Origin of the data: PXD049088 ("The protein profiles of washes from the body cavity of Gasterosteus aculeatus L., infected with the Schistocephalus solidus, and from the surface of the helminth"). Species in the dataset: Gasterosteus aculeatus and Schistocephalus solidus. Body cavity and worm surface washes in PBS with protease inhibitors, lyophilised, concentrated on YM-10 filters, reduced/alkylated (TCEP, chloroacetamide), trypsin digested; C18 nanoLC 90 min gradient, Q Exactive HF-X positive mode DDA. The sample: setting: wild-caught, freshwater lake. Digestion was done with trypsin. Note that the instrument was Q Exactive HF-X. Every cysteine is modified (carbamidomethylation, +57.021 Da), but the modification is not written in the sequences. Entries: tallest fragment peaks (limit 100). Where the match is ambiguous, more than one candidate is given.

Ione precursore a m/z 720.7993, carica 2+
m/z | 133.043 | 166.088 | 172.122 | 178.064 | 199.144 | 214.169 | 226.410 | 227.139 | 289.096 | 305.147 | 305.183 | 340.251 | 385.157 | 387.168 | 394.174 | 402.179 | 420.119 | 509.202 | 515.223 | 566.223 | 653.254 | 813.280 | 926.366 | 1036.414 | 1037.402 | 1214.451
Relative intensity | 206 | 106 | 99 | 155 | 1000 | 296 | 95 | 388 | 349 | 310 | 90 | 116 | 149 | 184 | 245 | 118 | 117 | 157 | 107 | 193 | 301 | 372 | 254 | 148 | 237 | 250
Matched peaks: 394.17 = y3 +CSK; 509.20 = y4 +D; 566.22 = y5 +G; 653.25 = y6 +S; 813.28 = y7 +C; 926.37 = y8 +L; 1214.45 = y10 +CQ; 227.14 = b2 +[Delta:H(2)C(2)]-SL; 387.17 = b3 +C; 515.22 = b4 +Q; 1036.41 = y9-H2O; 1037.40 = y9-NH3; 199.14 = a2; 289.10 = internal-CQ; 402.18 = internal-LCQ; 420.12 = internal-CSGD; 133.04 = imm C(cam)
Possible sequences: {"[Delta:H(2)C(2)]-SLCQLCSGDCSK": 0.85}
Modifications: an acetaldehyde adduct on the N-terminus
Monoisotopic mass: 1439.5843 Da
Mass error: -0.2 ppm
Explained intensity: 77%
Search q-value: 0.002
Measured neutral mass: 1439.584 Da